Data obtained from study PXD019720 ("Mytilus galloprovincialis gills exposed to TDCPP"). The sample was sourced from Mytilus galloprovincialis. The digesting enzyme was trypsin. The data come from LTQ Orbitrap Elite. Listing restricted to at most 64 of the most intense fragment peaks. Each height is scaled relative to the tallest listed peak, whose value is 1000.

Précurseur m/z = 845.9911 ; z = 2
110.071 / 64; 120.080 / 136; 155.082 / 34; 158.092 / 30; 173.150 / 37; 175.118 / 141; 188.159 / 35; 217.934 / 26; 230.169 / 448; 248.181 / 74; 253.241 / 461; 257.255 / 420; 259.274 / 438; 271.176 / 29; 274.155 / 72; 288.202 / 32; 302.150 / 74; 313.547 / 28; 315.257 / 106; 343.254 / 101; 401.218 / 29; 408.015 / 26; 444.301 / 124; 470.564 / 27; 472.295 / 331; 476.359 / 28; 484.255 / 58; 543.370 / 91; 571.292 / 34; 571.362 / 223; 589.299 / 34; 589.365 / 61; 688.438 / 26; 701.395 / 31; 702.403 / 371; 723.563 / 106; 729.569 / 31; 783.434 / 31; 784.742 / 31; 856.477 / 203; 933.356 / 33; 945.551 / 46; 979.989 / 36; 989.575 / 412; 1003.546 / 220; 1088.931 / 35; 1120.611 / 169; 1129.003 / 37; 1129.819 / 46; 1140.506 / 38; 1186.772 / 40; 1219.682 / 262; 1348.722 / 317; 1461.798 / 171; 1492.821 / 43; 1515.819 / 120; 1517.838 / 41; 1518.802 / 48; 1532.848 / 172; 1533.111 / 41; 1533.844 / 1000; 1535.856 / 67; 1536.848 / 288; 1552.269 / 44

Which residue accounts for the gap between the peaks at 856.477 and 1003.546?
The residue matching the gap of 147.069 is phenylalanine (F), residue mass 147.068.

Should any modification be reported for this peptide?
Yes. On the peptide: a TMT 6/10/11-plex tag on the N-terminus.

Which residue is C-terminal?
Arginine, i.e. R.

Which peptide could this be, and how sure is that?
(+229.16)-LEVMPGFVTSILR
Chance of being right: 99%

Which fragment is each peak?
mz,ion
120.080,imm F
155.082,int. PG
158.092,y1-NH3
175.118,y1
230.169,tag ion
271.176,y2-NH3
288.202,y2
302.150,int. PGF
315.257,a1
343.254,b1
401.218,int. PGFV
444.301,a2
472.295,b2
543.370,a3
571.362,b3
589.299,int. PGFVTS
589.365,y5
688.438,y6
702.403,b4
856.477,b6
989.575,y9
1003.546,b7
1120.611,y10
1219.682,y11
1348.722,y12

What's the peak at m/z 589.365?
At m/z 589.365: y5, corresponding to the last 5 residues (TSILR), charge 1+.

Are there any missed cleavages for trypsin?
Count: 0.

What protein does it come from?
Aubergine (MGAL_10B073040, A0A8B6G8F3), residues 256 to 268; number of other genes with the same peptide: 1.